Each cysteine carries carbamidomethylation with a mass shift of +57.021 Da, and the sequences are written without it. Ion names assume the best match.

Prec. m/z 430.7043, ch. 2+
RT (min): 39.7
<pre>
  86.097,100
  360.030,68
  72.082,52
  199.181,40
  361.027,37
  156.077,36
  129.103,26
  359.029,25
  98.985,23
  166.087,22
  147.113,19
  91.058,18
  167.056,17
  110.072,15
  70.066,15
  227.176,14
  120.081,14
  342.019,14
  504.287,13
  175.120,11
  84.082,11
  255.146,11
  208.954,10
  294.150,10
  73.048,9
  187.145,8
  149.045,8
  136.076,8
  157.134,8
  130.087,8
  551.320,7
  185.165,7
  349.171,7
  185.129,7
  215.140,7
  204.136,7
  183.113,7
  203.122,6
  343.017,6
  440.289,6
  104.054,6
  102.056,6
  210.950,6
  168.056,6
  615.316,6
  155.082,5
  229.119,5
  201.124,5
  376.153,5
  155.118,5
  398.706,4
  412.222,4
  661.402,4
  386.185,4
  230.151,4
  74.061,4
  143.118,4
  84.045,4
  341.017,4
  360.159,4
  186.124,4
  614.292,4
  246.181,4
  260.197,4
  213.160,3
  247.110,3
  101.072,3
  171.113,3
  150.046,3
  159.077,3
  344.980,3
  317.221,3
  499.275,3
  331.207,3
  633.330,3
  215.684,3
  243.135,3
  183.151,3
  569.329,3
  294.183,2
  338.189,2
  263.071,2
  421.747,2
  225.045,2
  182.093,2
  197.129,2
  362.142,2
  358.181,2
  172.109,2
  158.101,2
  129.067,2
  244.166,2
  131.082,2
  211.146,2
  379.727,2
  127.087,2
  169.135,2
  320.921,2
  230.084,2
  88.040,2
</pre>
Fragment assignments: 156.077 = y1; 255.146 = y2; 386.185 = y3; 499.275 = y4; 614.292 = y5; 247.110 = b2; 362.142 = b3; 183.113 = b2-CH4SO; 398.706 = precursor-CH4SO++; 360.159 = internal-DLM; 376.153 = internal-M(+15.99)DL; 72.082 = imm(V); 86.097 = imm(L/I); 88.040 = imm(D); 104.054 = imm(M); 110.072 = imm(H)
Peptide call: VM(+15.99)DLMVH
Confidence: toss-up
Other contenders: none in contention

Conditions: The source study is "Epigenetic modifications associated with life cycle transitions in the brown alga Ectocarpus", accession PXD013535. The biological source of the sample is Ectocarpus siliculosus. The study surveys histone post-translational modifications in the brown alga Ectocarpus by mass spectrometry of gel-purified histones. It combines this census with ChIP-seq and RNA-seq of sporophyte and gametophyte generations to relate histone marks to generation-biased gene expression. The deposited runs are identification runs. Sample conditions: strain: Ec32; material: histones from isolated nuclei; extract: acid-extracted histones, SDS-PAGE gel band, protease digest. Digestion protease: trypsin. Instrument: Q Exactive HF-X, HCD.